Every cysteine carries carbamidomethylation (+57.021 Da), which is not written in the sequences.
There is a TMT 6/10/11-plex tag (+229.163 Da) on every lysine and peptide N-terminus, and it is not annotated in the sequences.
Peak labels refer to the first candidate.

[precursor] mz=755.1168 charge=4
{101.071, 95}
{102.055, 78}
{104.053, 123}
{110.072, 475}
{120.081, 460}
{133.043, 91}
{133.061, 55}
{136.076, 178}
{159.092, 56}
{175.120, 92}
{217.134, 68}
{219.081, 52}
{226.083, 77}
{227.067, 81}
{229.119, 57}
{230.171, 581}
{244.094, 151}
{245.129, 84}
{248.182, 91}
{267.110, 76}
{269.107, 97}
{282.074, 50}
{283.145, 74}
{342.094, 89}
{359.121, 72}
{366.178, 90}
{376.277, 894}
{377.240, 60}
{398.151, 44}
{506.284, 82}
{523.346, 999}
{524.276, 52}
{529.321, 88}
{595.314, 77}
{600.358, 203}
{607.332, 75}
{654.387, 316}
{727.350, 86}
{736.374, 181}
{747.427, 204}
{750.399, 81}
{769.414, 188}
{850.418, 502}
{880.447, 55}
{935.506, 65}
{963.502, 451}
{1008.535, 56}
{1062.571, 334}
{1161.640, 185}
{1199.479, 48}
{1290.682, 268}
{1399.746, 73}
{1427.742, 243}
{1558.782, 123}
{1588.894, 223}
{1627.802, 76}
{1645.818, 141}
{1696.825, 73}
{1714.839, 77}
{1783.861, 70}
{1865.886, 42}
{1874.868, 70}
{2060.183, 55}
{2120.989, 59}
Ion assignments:
mz,ion
376.277,y1 +K
523.346,y2 +F
654.387,y3 +M
769.414,y4 +D
377.240,b1 +F
506.284,b2 +E
607.332,b3 +T
736.374,b4 +E
850.418,b5 +N
963.502,b6 +L
1062.571,b7 +V
1161.640,b8 +V
1290.682,b9 +E
1427.742,b10 +H
1558.782,b11 +M
1645.818,b12 +S
2120.989,b16
880.447,y5-NH3
1627.802,b12-H2O
1714.839,b13-H2O
1874.868,b14-H2O
935.506,a6
1399.746,a10
219.081,internal-MS
226.083,internal-EN-H2O
229.119,internal-VE
244.094,internal-EN
267.110,internal-EH
269.107,internal-HM
359.121,internal-DQD
366.178,internal-VEH
398.151,internal-EHM
101.071,Q immonium
102.055,E immonium
104.053,M immonium
110.072,H immonium
120.081,F immonium
133.043,C(cam) immonium
230.171,whole tag
Sequence: FETENLVVEHMSSCLDQDMFK, probability 0.99
Precursor error: -0.2 ppm | Matched intensity: 78% | Bond coverage: 17 of 20 | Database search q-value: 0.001 | Protein's organism: Homo sapiens | Observed mass: 3016.438 Da

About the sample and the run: organism=Homo sapiens. Proteolysis was carried out with trypsin. Analysis was carried out on Q Exactive HF-X. Fragment peaks have been charge-reduced to 1+ wherever their charge could be determined.